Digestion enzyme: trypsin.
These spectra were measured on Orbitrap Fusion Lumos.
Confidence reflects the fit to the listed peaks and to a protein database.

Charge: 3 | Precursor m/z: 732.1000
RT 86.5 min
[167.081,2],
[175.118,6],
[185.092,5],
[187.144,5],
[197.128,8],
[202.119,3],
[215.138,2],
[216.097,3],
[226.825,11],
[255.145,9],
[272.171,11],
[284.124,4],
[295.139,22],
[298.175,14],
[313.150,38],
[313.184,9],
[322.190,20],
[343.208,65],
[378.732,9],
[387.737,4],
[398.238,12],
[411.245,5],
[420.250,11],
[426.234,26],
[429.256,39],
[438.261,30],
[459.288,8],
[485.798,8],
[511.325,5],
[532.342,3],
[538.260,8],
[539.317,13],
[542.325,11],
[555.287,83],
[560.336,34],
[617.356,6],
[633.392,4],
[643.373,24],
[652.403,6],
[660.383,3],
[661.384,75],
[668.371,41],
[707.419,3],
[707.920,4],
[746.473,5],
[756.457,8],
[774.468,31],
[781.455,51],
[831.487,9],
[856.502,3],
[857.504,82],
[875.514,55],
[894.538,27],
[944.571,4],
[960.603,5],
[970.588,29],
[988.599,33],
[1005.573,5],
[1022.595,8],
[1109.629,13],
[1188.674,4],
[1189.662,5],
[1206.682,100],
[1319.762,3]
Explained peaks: 175.118 y1 +R | 272.171 y2 +P | 343.208 y3 +A | 555.287 y5 +PD | 668.371 y6 +L | 781.455 y7 +L | 894.538 y8 +L | 1022.595 y9 +Q | 1109.629 y10 +S | 1206.682 y11 +P | 1319.762 y12 +I | 660.383 y12++ | 459.288 b2 +(+304.21)-PG | 560.336 b3 +T | 661.384 b4 +T | 774.468 b5 +I | 875.514 b6 +T | 988.599 b7 +I | 255.145 y2-NH3 | 538.260 y5-NH3 | 1005.573 y9-NH3 | 1188.674 y11-H2O | 1189.662 y11-NH3 | 542.325 b3-H2O | 643.373 b4-H2O | 756.457 b5-H2O | 857.504 b6-H2O | 970.588 b7-H2O | 532.342 a3 | 633.392 a4 | 746.473 a5 | 960.603 a7 | 167.081 PS-H2O internal | 185.092 PS internal | 187.144 TI-CO internal | 197.128 TI-H2O internal | 215.138 TI internal | 216.097 SQ internal | 284.124 PDA internal | 295.139 PSQ-H2O internal | 298.175 IPS internal | 313.150 PSQ internal | 426.234 IPSQ internal | 539.317 PSQLL internal | 652.403 PSQLLL internal
Assignment: (+304.21)-PGTTITIPSQLLLPDAPR
P(correct): 99%
Precursor error: +4.0 ppm | Share of listed intensity explained: 84% | Cleavages seen: 15 of 17 | Residues whose order the peaks leave open: P1-G2, P14-D15